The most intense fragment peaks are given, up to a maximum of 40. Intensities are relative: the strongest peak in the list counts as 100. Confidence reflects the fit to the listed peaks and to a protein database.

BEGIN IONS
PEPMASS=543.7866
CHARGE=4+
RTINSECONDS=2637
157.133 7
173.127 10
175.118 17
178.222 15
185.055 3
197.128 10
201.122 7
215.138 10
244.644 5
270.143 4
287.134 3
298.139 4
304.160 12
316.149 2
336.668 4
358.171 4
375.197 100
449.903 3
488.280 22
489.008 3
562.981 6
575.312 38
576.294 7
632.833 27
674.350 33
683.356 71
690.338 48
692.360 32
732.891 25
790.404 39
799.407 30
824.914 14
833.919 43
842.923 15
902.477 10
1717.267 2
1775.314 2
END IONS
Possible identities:
1) EIDEARDRLALTVDSLAER (fairly high)
Modified residues: none
Cleavages seen: 7 of 18
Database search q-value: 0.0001
Neutral mass: 2171.117 Da
Marked peaks: 173.127: int. TV-CO; 175.118: y1; 201.122: int. TV; 215.138: a2; 244.644: y4++; 287.134: y2-NH3; 298.139: int. TVD-H2O; 304.160: y2; 316.149: int. TVD; 336.668: y6-H2O++; 358.171: y3-NH3; 375.197: y3; 488.280: y4; 575.312: y5; 576.294: b10-H2O++; 632.833: b11-H2O++; 683.356: b12-H2O++; 690.338: y6; 692.360: b12++; 732.891: b13-H2O++; 790.404: b14-H2O++; 799.407: b14++; 833.919: b15-H2O++; 842.923: b15++

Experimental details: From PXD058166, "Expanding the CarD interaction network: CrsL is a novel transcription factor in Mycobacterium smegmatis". Organism of origin: Mycolicibacterium smegmatis. The sample: material: cells; genotype: ApeB-FLAG; treatment: anhydrotetracycline induction; dose: 10 ng/mL anhydrotetracycline; time: stationary phase (24 h); medium: Middlebrook 7H9 with 0.2% glycerol and 0.05% Tween 80; extract: anti-FLAG immunoprecipitation eluate. Peptides were produced with trypsin as the protease. Fragment spectra were generated by HCD and measured on Orbitrap Fusion Lumos.